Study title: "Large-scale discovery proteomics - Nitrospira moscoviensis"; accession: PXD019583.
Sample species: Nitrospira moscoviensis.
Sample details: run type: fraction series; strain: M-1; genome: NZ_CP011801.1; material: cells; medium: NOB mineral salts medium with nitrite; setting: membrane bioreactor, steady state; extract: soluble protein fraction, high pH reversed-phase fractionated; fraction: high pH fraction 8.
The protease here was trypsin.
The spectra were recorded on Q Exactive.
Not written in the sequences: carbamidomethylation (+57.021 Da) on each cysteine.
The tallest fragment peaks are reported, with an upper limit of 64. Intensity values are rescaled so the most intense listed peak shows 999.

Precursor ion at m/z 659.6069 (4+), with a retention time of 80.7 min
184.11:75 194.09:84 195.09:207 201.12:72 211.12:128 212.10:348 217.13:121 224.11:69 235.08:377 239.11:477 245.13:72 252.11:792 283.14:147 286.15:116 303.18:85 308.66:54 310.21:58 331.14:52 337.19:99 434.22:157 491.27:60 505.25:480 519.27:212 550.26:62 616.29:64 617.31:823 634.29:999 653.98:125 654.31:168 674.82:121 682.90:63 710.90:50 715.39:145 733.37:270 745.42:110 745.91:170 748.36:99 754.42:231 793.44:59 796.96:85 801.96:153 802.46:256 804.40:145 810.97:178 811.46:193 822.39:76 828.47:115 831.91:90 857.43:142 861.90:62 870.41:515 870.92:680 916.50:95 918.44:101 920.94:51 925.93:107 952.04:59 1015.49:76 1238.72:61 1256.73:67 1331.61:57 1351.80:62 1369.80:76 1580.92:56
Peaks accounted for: 303.18 (y2 +QR); 434.22 (y3 +M); 505.25 (y4 +A); 634.29 (y5 +E); 733.37 (y6 +V); 804.40 (y7 +A); 918.44 (y8 +N); 1015.49 (y9 +P); 252.11 (b2 +NH); 519.27 (b5 +PGL); 308.66 (b6^2+ +P); 715.39 (b7 +V); 828.47 (b8 +I); 710.90 (b14^2+); 754.42 (b15^2+ +S); 810.97 (b16^2+ +I); 916.50 (b18^2+ +PN); 286.15 (y2-17); 616.29 (y5-18); 235.08 (b2-17); 745.42 (b15-18^2+); 745.91 (b15-17^2+); 801.96 (b16-18^2+); 802.46 (b16-17^2+); 224.11 (a2); 491.27 (a5); 184.11 (int. PN-28); 195.09 (int. HG); 201.12 (int. SI); 212.10 (int. PN); 283.14 (int. PNA); 310.21 (int. LPV); 331.14 (int. AMQ)
Rank 1: NHPGLPVIILTAHGSIPNAVEAMQR [99%]
Modified residues: none
Formula: C116H191N35O33S
Calculated monoisotopic mass: 2634.4064 Da
Error: -3.0 ppm
Matched intensity: 57%
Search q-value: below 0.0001
Protein match: Putative DNA-binding response regulator in two-component system (yfhA, A0A0K2GCF9)
Taxon: Nitrospira moscoviensis
Observed mass: 2634.398 Da